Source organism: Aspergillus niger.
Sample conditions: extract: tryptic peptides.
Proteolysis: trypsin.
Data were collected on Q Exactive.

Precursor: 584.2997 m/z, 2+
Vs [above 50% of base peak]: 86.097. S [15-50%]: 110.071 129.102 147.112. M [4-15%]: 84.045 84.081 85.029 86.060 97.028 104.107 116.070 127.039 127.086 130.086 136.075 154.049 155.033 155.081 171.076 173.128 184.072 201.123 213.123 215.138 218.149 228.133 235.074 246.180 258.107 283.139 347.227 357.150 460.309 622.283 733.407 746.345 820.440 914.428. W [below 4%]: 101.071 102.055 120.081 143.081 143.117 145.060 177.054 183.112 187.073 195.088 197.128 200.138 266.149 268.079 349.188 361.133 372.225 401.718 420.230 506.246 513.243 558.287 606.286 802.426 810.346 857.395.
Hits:
1. ISM(+15.99)SGTDITVK, probability 99%
Theoretical neutral mass: 1166.5853 Da | Intensity explained: 46% | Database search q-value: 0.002
Fragment ions: 147.112 is y1; 246.180 is y2; 347.227 is y3; 460.309 is y4; 733.407 is y7; 820.440 is y8; 201.123 is b2; 129.102 is y1-H2O; 130.086 is y1-NH3; 802.426 is y8-H2O; 401.718 is y8-H2O++; 183.112 is b2-H2O; 173.128 is a2; 361.133 is SGTD internal; 84.081 is immonium K-NH3; 86.097 is immonium L/I